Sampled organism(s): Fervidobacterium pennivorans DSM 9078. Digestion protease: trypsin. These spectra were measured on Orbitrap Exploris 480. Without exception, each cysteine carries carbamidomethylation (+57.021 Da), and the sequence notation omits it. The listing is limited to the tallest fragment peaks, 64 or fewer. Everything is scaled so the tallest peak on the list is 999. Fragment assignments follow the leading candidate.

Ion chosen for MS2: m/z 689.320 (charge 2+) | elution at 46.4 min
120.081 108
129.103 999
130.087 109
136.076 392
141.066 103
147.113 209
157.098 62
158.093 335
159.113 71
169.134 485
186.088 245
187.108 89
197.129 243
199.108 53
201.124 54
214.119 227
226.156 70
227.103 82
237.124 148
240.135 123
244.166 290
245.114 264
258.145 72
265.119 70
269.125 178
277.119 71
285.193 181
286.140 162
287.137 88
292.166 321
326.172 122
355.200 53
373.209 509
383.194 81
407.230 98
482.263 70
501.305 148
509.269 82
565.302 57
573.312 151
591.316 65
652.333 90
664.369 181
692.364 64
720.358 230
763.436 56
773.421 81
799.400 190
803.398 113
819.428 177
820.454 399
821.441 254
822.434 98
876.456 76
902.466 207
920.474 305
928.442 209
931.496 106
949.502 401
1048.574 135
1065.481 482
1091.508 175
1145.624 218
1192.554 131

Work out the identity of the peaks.
147.113 is y1 | 244.166 is y2 | 407.230 is y3 | 565.302 is y5 | 652.333 is y6 | 799.400 is y7 | 928.442 is y8 | 1091.508 is y9 | 1192.554 is y10 | 186.088 is b2 | 287.137 is b3 | 129.103 is y1-18 | 130.087 is y1-17 | 226.156 is y2-18 | 269.125 is b3-18 | 158.093 is a2 | 120.081 is Imm-F | 136.076 is Imm-Y

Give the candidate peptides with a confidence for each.
#1 NATYEFSGTYPK [99%]

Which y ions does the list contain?
y1, y2, y3, y5, y6, y7, y8, y9 and y10.

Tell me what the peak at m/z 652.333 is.
The peak at m/z 652.333 belongs to y6, i.e. the last 6 residues (SGTYPK), charge 1+.

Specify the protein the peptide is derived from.
Metalloendopeptidase-like membrane protein (Ferpe_0361, H9UAF8), residues 216 to 227.

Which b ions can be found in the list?
b2 and b3.